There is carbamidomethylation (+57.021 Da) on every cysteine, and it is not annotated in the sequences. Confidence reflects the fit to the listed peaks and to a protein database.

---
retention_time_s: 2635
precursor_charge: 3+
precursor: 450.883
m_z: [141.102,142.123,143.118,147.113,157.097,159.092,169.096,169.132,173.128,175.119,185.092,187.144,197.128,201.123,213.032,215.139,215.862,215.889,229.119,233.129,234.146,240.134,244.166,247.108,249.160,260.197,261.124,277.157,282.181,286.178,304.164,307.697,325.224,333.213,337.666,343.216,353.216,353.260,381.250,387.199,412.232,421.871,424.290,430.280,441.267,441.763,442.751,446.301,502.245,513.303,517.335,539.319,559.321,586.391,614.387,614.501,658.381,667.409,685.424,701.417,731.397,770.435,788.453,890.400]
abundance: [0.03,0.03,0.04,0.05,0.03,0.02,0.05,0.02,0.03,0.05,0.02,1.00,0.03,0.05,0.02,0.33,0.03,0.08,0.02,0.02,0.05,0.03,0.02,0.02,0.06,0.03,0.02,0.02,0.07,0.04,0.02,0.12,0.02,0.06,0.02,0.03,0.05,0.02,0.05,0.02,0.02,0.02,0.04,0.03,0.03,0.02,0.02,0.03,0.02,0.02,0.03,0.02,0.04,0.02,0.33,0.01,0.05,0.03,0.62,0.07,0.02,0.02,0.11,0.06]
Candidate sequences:
- SPYITDFDHQK, probability 90%
Share of listed intensity explained: 5% | Bonds covered: 7 of 10 | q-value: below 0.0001 | Protein: Nucleolar protein 8 (NOL8, F1MRB9) | Position in protein: 265-275 | Protein's organism: Bos taurus | Measured neutral mass: 1349.627 Da
Matched peaks: 890.40 -> y7 | 147.11 -> y1 | 157.10 -> a2 | 421.87 -> y10^3 | 502.25 -> y8^2 | 412.23 -> y3 | 337.67 -> y5^2 | 185.09 -> b2
Likely interfering peptide: TIAPALVSK [z=2] - 215.14 -> b2 | 234.15 -> y2 | 286.18 -> b3 | 333.21 -> y3 | 517.34 -> y5 | 614.39 -> y6 | 685.42 -> y7

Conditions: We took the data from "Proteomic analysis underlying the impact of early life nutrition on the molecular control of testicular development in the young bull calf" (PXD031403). Organism: Bos taurus. Recorded for this sample: material: testes parenchyma. The digestion used trypsin. MS2 spectra: HCD, acquired on Q Exactive.